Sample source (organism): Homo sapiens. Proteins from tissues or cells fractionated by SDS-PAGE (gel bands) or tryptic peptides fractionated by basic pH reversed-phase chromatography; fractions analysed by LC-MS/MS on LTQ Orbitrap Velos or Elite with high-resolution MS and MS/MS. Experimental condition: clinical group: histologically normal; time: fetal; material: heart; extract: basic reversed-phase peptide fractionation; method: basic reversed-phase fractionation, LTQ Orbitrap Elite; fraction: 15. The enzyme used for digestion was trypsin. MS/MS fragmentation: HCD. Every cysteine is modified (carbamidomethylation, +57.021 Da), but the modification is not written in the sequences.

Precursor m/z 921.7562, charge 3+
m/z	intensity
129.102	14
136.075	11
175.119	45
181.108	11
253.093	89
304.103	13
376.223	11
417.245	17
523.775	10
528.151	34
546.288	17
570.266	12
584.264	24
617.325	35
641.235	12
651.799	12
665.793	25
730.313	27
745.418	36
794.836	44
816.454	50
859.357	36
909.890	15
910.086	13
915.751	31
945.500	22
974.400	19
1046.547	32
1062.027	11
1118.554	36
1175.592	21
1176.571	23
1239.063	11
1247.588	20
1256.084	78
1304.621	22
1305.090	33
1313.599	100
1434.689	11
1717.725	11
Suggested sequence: HDCDLLREQYEEETEAKAELQ(deam)R
Estimated probability: 99%
Close rivals: none in contention
Formula: C114H179N33O45S
Peaks accounted for:
- 136.08: imm Y
- 175.12: y1+
- 253.09: b2+
- 417.25: y3+
- 523.78: y9++
- 528.15: b4+
- 546.29: y4+
- 584.26: b9++
- 617.33: y5+
- 641.24: b5+
- 665.79: b10++
- 730.31: b11++
- 745.42: y6+
- 794.84: b12++
- 816.45: y7+
- 859.36: b13++
- 909.89: b14++
- 915.75: precursor-H2O+++
- 945.50: y8+
- 974.40: b15++
- 1046.55: y9+
- 1062.03: y17++
- 1118.55: y18++
- 1175.59: y10+
- 1256.08: y20++
- 1304.62: y11+
- 1305.09: y21-NH3++
- 1313.60: y21++
- 1717.73: b13+